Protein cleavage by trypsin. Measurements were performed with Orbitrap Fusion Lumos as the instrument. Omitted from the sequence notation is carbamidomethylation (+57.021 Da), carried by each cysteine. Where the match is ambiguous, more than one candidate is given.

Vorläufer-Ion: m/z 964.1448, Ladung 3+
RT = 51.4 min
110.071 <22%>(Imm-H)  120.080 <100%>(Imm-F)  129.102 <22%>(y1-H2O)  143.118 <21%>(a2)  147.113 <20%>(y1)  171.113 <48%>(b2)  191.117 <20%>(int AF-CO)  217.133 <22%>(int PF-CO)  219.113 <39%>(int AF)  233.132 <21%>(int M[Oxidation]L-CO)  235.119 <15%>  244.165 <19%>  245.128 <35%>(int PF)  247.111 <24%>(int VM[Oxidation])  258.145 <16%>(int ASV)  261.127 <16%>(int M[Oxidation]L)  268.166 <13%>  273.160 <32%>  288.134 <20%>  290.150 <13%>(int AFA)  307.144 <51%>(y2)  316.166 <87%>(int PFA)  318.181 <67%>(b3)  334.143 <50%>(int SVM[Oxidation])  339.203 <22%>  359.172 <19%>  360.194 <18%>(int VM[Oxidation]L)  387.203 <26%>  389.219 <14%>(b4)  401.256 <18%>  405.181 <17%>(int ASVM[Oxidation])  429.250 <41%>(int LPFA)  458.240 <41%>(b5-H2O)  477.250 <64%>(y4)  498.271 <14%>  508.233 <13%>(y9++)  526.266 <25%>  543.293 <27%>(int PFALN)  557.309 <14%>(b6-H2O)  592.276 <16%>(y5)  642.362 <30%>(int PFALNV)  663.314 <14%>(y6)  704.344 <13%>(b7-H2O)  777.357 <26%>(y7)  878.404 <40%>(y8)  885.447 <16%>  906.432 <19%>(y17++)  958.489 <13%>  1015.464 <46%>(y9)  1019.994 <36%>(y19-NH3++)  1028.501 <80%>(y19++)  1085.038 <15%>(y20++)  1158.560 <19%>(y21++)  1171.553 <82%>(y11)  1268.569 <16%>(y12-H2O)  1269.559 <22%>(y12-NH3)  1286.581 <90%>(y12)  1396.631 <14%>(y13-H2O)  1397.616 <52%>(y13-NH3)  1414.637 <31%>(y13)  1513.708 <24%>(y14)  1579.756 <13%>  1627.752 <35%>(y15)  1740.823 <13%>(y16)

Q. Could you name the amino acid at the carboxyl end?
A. It is lysine (K).

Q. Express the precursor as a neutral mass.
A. It comes to 2889.413 Da, via (m/z − 1.00728) × 3.

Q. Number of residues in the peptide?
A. 27 amino acid residues.

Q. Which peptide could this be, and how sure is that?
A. VAFASVM[Oxidation]LPFALNVQDGVHTNADGLCK
Match confidence: near certain, 99%
Other candidates: none

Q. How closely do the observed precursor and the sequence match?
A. Taking 964.1457 as the calculated m/z, the error equals -1.0 ppm.

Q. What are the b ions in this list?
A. b2, b3 and b4.

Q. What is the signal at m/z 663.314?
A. m/z 663.314: y6, the last 6 residues (ADGLCK), charge 1+.